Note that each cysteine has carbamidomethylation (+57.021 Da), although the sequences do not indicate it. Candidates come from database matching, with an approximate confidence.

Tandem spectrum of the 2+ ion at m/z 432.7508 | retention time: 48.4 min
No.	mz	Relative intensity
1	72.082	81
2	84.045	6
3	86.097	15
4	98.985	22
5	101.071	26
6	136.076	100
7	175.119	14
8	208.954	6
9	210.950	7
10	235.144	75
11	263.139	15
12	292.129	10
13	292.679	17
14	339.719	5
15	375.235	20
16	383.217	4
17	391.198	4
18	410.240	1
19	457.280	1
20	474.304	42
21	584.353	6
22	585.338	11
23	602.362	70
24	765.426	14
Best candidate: VYQVSIR (confidence 0.99)
Mods: none | Formula: C39H65N11O11 | Calculated mass: 863.4865 Da | Mass error: +0.6 ppm | Order not fixed by the main ion series: S5-I6
Ion assignments:
V immonium 72.08
Q-NH3 immonium 84.05
L/I immonium 86.10
Q immonium 101.07
Y immonium 136.08
y1 175.12
a2 235.14
b2 263.14
int YQ 292.13
y5-H2O++ 292.68
y3 375.24
y6++ 383.22
b3 391.20
y4-NH3 457.28
y4 474.30
y5-H2O 584.35
y5-NH3 585.34
y5 602.36
y6 765.43

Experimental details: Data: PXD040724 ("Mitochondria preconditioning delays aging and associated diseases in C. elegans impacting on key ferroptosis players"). Organism: Caenorhabditis elegans. Experimental condition: material: whole worms; extract: tryptic digest of worm lysate. Digested with trypsin. Measured on Q Exactive.